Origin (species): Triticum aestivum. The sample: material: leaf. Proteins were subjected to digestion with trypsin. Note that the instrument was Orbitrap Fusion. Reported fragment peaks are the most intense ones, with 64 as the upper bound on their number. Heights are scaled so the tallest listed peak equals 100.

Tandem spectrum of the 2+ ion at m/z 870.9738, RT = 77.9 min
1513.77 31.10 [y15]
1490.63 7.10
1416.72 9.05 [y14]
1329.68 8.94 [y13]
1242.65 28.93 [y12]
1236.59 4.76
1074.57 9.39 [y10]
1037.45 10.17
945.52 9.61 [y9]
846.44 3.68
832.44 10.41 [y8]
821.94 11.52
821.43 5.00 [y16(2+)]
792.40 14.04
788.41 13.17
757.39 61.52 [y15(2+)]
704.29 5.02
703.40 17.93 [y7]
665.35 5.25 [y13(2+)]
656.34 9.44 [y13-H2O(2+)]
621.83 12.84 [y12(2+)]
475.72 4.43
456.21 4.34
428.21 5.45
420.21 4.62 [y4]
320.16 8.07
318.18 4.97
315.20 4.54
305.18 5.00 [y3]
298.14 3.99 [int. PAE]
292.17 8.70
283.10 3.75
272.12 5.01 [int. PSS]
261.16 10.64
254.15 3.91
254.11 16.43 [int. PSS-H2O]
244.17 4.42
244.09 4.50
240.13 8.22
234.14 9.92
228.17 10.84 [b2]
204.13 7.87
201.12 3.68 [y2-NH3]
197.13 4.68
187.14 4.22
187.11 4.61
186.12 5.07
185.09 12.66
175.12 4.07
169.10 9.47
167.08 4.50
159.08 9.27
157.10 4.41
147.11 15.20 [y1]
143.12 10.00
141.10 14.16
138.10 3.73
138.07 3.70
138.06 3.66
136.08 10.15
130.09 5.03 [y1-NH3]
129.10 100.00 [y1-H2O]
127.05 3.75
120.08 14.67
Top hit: VKPSSPAELEGLLDSAK [near certain]
Monoisotopic mass: 1739.9305 Da; Mass error: +1.4 ppm; Backbone bonds with an ion: 12 of 16; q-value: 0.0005; Neutral mass: 1739.933 Da; Residues the ladder does not order: P6-A7, G11-L13, S15-A16